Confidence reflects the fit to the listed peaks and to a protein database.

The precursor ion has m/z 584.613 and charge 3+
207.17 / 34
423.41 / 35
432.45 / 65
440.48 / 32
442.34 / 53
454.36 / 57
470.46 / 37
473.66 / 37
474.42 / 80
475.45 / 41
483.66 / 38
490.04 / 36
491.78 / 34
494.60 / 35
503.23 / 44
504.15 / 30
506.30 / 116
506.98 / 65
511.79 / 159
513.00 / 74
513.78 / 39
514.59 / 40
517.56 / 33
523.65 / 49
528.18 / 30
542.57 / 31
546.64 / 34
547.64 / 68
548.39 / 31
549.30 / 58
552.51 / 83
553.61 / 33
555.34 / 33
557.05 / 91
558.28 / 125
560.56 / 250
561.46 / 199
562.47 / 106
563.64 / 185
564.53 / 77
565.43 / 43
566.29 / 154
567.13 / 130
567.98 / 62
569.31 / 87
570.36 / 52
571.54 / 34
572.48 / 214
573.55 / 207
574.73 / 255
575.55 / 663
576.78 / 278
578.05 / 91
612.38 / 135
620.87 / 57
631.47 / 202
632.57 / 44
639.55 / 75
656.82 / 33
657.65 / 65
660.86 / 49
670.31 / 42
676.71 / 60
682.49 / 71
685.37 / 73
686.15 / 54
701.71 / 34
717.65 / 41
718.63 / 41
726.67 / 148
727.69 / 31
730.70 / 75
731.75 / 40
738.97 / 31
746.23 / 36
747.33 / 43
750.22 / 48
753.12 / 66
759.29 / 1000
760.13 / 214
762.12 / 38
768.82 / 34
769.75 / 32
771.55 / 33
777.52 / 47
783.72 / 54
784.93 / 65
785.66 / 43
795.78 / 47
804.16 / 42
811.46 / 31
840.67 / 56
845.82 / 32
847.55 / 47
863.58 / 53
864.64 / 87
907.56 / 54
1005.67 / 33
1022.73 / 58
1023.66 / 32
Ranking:
  WNYKDEADVAQVDAK (confidence 0.98)
Chemical formula: C77H114N20O27
Monoisotopic mass: 1750.8162 Da
Explained intensity: 19%
Neutral mass: 1750.817 Da
Residues whose order the peaks leave open: W1-N2, Y3-D8, A10-K15
Peaks accounted for: 511.79 [b8^2+]; 552.51 [b9-H2O^2+]; 631.47 [y6]; 632.57 [y6 M+1]; 726.67 [y13^2+]; 759.29 [b13-H2O^2+ or b13-NH3^2+]

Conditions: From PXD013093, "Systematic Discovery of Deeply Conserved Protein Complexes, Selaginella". This one is from Selaginella moellendorffii. Peptides were produced with trypsin as the protease. Mass spectrometer used: Orbitrap Fusion Lumos. MS2 resolution: low (0.5 m/z tolerance).